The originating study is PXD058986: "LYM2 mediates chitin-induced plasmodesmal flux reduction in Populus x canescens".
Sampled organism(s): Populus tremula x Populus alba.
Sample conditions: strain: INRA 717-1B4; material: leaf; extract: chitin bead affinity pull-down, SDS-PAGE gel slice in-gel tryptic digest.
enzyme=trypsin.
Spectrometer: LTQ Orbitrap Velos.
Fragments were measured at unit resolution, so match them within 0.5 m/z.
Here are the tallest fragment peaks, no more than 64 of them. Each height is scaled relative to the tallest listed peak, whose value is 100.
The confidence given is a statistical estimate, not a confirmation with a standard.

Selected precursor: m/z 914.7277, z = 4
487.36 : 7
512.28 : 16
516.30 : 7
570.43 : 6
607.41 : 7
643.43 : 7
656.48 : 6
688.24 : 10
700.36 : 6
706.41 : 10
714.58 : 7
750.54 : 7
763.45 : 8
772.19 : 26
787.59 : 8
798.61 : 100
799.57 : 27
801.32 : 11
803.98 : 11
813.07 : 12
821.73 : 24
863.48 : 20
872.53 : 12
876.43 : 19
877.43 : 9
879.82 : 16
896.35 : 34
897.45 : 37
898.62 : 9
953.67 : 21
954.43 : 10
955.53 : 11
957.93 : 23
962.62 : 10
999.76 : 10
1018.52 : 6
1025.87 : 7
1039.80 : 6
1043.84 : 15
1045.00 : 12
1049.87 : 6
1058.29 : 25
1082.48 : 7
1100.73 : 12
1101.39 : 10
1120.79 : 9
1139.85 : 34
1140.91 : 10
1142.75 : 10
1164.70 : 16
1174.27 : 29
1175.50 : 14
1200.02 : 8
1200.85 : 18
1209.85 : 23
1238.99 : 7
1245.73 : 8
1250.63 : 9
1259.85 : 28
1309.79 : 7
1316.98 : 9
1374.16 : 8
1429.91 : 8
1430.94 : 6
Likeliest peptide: DDGLSHIATEVFSGLVTYQEIAAVNNIPDVNLIK (confidence 0.99)
Modified residues: none
Elemental formula: C163H259N41O54
Calculated mass: 3654.8781 Da
Mass error: +1.0 ppm
Share of listed intensity explained: 42%
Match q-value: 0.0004
Neutral mass: 3654.882 Da
Interpreted peaks:
ion	m/z
y4	487.36
b12^2	643.43
b15^2	772.19
y7	798.61
y7+i	799.57
b16^2	821.73
b18^2	953.67
y17^2	957.93
y10	1139.85
y10+i	1140.91
y21^2 or y32^3	1142.75
b22^2	1174.27
b23^2	1209.85
y23^2	1259.85
y12	1309.79
y25^2	1374.16
b27^2	1429.91